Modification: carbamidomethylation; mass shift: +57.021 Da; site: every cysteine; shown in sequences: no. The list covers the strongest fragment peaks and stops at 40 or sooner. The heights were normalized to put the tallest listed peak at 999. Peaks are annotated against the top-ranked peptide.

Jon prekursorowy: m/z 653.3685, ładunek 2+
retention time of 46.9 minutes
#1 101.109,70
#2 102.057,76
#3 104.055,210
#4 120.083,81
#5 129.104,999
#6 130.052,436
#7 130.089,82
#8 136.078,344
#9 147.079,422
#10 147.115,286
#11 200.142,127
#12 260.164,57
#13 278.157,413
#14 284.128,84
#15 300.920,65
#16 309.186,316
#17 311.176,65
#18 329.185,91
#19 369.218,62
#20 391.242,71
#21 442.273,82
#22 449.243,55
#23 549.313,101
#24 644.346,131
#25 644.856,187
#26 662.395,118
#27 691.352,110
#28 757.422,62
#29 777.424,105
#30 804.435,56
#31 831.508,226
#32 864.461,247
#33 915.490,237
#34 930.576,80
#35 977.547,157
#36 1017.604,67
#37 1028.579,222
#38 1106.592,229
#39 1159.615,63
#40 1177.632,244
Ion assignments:
147.115,y(1)+
278.157,y(2)+
391.242,y(3)+
549.313,y(5)+
662.395,y(6)+
777.424,y(7)+
864.461,y(8)+
977.547,y(9)+
1106.592,y(10)+
1177.632,y(11)+
200.142,b(2)+
329.185,b(3)+
442.273,b(4)+
757.422,b(7)+
915.490,b(9)+
1028.579,b(10)+
1159.615,b(11)+
129.104,y(1)-H2O+
130.089,y(1)-NH3+
311.176,b(3)-H2O+
449.243,b(9)-H2O++
101.109,a(1)+
644.856,precursor-NH3++
102.057,imm(E)
104.055,imm(M)
Candidate peptides: {"KAELSDISAIMK": 0.99}
Chemical formula: C56H100N14O19S; Calculated monoisotopic mass: 1304.7010 Da; Mass error: +16.4 ppm; Intensity explained: 64%; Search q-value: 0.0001; Protein match: GNAT family N-acetyltransferase (BTBSAS_10190, A0A1D2K000)

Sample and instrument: Recorded for this sample: material: bacterial cells; medium: meat simulation medium; time: exponential growth phase. The digestion used trypsin. Mass spectrometer: Q Exactive HF-X. Fragmentation method: HCD.